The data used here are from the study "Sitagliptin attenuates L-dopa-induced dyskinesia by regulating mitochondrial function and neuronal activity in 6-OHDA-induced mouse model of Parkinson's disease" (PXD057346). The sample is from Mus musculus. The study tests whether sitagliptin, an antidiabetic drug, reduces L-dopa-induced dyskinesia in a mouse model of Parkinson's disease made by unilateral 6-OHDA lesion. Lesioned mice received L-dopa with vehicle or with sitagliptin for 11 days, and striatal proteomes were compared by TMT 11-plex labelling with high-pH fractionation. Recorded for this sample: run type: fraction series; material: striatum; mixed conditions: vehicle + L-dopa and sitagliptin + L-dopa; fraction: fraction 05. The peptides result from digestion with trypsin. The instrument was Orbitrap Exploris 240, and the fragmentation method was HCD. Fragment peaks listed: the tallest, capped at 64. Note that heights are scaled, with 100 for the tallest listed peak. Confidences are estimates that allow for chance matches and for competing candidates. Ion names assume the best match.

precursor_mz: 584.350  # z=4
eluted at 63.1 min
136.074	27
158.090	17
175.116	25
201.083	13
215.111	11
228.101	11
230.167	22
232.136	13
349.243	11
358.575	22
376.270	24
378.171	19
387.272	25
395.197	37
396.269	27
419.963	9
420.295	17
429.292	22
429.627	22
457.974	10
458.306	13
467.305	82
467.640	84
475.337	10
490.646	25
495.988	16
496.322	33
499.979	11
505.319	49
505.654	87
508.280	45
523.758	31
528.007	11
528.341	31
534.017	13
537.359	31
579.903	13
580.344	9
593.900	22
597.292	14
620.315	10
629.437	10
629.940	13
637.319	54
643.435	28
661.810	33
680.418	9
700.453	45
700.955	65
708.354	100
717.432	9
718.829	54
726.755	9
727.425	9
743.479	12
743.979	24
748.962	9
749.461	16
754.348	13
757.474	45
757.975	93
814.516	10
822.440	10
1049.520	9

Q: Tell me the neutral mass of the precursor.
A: Multiplying (m/z − 1.00728) by 4 gives a neutral mass of 2333.371 Da.

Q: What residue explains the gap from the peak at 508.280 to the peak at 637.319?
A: It works out to 129.039, which fits glutamate (E) (residue mass 129.043).

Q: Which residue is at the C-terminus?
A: R, that is, arginine.

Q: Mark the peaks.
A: y1 at 175.12; y2 at 232.14; y3 at 395.20; y4 at 508.28; y5 at 637.32; y6 at 708.35; y9 at 1049.52; b3++ at 537.36; b3+++ at 358.58; b4++ at 593.90; b4+++ at 396.27; b5++ at 643.44; b5+++ at 429.29; b6++ at 700.45; b6+++ at 467.31; b7++ at 757.47; b7+++ at 505.32; y1-NH3 at 158.09; y2-NH3 at 215.11; y3-NH3 at 378.17; b7-NH3++ at 748.96; int AE at 201.08; imm. Y at 136.07; tag ion at 230.17; b5+++ isotope at 429.63; b6+++ isotope at 467.64; b7+++ isotope at 505.65; b6++ isotope at 700.96; b7-NH3++ isotope at 749.46

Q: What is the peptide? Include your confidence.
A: (+229.16)-K(+229.16)K(+229.16)ELVNNLAEIYGR - almost certain

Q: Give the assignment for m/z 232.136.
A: The peak at m/z 232.136 belongs to y2, i.e. the last 2 residues (GR), charge 1+.